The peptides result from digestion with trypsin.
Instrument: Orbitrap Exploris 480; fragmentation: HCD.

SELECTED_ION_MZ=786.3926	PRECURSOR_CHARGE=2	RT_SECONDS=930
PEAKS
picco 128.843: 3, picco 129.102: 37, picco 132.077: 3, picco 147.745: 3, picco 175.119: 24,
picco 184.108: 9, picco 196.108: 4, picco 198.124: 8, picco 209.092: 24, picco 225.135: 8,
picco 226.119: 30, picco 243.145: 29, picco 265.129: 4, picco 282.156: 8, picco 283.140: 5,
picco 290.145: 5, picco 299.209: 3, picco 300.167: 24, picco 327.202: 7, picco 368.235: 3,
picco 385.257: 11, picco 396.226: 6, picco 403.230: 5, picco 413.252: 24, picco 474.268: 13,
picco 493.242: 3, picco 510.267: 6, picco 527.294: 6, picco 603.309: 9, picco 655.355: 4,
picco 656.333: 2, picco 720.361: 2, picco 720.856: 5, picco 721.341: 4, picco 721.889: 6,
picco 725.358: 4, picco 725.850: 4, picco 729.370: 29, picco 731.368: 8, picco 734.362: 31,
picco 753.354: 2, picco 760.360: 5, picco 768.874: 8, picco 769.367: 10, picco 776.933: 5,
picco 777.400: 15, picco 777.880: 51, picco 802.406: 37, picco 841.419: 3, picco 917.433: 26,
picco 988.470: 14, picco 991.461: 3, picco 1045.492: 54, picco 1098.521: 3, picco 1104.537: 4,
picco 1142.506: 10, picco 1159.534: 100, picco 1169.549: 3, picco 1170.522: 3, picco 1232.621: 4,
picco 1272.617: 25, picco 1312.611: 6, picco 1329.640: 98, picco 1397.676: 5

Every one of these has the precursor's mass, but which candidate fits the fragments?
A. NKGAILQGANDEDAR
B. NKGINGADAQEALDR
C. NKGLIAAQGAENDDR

Which one? B, NKGINGADAQEALDR. Matched b and y fragment ions: 7 for A, 23 for B and 11 for C.

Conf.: near certain, 99%
Peak annotations:
  1159.534 y11
  1329.640 y13
  1045.492 y10
  777.880 precursor-17^2
  802.406 y7
  226.119 b2-17
  729.370 y14^2
  243.145 b2
  917.433 y8
  1272.617 y12
  413.252 b4
  300.167 b3
  175.119 y1
  988.470 y9
  474.268 y4
  385.257 a4
  1142.506 y11-17
  603.309 y5
  225.135 b2-18
  731.368 y6
  282.156 b3-18
  527.294 b5
  1312.611 y13-17
  396.226 b4-17
  510.267 b5-17
  720.856 y14-17^2
  1397.676 b14
  403.230 y3
  290.145 y2
  283.140 b3-17
  655.355 b7
  1098.521 b11
  1169.549 b12
  299.209 int(KGI)
  841.419 b9
  753.354 b8-17
  720.361 y14-18^2